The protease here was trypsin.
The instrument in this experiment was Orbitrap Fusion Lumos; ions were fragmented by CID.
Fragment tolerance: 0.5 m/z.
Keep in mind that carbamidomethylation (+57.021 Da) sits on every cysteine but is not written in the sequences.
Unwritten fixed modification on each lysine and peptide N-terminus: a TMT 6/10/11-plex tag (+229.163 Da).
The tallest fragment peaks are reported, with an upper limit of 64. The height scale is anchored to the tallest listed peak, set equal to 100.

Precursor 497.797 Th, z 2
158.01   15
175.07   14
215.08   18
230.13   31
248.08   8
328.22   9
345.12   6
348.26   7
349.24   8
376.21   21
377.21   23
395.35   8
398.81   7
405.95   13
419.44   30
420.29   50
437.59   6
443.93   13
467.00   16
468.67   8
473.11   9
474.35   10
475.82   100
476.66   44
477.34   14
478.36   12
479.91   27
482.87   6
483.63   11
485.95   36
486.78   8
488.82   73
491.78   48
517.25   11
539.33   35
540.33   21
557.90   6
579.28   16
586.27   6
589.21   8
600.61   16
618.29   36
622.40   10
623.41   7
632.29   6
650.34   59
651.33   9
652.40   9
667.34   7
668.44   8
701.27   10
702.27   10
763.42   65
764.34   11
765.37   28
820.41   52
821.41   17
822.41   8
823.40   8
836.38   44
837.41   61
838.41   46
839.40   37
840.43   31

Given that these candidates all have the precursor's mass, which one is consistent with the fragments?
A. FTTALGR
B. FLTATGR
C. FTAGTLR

Candidate A. Matched b and y ion counts: 10 for A, 5 for B and 6 for C.

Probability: 0.95
Labelled peaks: [(158.01, "y1-NH3"), (175.07, "y1"), (215.08, "y2-NH3"), (345.12, "y3"), (349.24, "a1"), (377.21, "b1"), (488.82, "prec-H2O++"), (517.25, "y5"), (579.28, "b3"), (618.29, "y6"), (632.29, "b4-H2O"), (650.34, "b4"), (651.33, "b4 13C"), (763.42, "b5"), (764.34, "b5 13C"), (820.41, "b6"), (821.41, "b6 13C")]